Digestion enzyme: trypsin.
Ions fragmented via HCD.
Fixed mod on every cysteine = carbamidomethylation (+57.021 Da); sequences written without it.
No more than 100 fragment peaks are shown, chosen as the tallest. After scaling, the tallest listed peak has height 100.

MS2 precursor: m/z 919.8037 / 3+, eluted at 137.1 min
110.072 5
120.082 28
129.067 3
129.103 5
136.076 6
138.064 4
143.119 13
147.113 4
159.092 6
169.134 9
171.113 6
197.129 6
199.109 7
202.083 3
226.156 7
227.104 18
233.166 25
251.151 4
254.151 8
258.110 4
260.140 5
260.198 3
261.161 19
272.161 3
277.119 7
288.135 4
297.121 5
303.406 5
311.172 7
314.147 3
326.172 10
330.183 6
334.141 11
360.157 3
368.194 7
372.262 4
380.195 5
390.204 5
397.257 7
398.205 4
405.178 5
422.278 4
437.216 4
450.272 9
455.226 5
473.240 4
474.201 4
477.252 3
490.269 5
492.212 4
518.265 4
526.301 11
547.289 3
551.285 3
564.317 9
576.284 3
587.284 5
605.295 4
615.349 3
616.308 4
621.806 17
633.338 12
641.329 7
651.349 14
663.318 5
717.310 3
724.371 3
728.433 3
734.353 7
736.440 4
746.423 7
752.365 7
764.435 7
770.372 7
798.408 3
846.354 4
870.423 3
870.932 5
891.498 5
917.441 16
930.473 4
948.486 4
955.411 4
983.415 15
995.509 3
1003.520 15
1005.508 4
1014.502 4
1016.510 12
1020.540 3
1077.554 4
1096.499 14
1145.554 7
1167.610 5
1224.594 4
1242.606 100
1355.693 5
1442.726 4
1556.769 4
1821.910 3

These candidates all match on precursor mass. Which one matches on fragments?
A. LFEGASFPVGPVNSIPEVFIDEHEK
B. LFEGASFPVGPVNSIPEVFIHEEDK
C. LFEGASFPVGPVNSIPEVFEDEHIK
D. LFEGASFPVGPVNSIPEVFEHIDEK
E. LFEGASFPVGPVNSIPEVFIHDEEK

Candidate C, LFEGASFPVGPVNSIPEVFEDEHIK. Count of matched b and y ions: 18 for A, 18 for B, 22 for C, 19 for D and 18 for E.

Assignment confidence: 99%
Interpreted peaks: 110.072 (Imm-H) | 120.082 (Imm-F) | 129.067 (int GA) | 129.103 (y_1-H2O) | 147.113 (y_1) | 169.134 (int PV-CO) | 197.129 (int PV) | 199.109 (int PE-CO) | 202.083 (int NS) | 227.104 (int PE) | 233.166 (a_2) | 251.151 (int HI) | 254.151 (int PVG) | 258.110 (int EGA) | 260.198 (y_2) | 261.161 (b_2) | 277.119 (int FE) | 311.172 (int PVN) | 326.172 (int PEV) | 334.141 (int FEG) | 368.194 (int GPVN) | 380.195 (int EHI) | 390.204 (b_3) | 397.257 (y_3) | 398.205 (int PVNS) | 405.178 (int FEGA) | 450.272 (int PVGPV) | 473.240 (int PEVF) | 490.269 (a_5) | 518.265 (b_5) | 526.301 (y_4) | 564.317 (int PVGPVN) | 587.284 (b_6-H2O) | 605.295 (b_6) | 621.806 (y_10²⁺) | 641.329 (y_5) | 717.310 (int PEVFED) | 724.371 (a_7) | 734.353 (b_7-H2O) | 752.365 (b_7) | 770.372 (y_6) | 917.441 (y_7) | 930.473 (b_9-H2O) | 948.486 (b_9) | 1003.520 (y_18²⁺) | 1005.508 (b_10) | 1016.510 (y_8) | 1145.554 (y_9) | 1224.594 (y_10-H2O) | 1242.606 (y_10) | 1355.693 (y_11) | 1442.726 (y_12) | 1556.769 (y_13)